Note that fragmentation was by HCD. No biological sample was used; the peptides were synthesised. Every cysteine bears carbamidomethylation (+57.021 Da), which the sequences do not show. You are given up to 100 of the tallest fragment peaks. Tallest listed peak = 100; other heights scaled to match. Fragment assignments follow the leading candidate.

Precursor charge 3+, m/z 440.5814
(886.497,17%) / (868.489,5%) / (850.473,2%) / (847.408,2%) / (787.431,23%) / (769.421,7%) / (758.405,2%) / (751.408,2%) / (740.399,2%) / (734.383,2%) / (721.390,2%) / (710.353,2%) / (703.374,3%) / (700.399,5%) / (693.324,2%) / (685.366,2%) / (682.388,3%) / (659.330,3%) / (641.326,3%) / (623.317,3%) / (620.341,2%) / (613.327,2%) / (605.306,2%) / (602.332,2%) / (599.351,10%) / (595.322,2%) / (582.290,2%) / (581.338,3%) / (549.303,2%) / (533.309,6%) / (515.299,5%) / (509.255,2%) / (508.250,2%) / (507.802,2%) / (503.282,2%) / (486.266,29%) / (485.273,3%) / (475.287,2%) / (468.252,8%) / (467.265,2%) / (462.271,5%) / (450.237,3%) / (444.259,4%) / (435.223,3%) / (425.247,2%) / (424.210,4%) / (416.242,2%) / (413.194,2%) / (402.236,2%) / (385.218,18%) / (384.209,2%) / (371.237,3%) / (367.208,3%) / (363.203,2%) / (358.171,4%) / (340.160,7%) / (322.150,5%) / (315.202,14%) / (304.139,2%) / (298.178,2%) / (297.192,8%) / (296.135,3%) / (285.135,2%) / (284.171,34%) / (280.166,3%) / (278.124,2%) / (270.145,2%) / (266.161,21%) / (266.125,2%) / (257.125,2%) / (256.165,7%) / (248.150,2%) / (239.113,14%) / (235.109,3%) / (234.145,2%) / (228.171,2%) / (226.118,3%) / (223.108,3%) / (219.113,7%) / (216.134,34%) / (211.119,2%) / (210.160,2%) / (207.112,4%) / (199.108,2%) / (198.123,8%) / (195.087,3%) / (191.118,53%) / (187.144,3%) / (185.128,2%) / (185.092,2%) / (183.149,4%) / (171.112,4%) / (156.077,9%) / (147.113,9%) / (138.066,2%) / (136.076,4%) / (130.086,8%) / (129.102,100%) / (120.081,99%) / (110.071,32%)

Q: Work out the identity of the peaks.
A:
- y1, 147.113
- y2, 284.171
- y3, 385.218
- y4, 486.266
- y5, 599.351
- y6, 700.399
- y7, 787.431
- y8, 886.497
- y9^2, 507.802
- b2, 219.113
- b5, 533.309
- b6, 620.341
- b7, 721.390
- y1-18, 129.102
- y1-17, 130.086
- y2-18, 266.161
- y3-18, 367.208
- y4-18, 468.252
- y5-18, 581.338
- y6-18, 682.388
- y7-18, 769.421
- y8-18, 868.489
- b5-18, 515.299
- b6-18, 602.332
- b7-18, 703.374
- a2, 191.118
- int SK-18, 198.123
- int FS-28, 207.112
- int TH-28, 211.119
- int SK, 216.134
- int KV, 228.171
- int FS, 235.109
- int TH, 239.113
- int SKV-18, 297.192
- int SKV, 315.202
- int TTH-18, 322.150
- int TTH, 340.160
- int FSK, 363.203
- int SKVS, 402.236
- int FSKV, 462.271
- Imm-H, 110.071
- Imm-F, 120.081

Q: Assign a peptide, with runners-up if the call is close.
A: AFSKVSTLTTHK, high

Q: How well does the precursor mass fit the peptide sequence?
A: The deviation from the calculated m/z of 440.5821 is -1.6 ppm.

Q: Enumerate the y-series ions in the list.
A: y1, y2, y3, y4, y5, y6, y7, y8 and y9.

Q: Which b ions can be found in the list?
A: b2, b5, b6 and b7.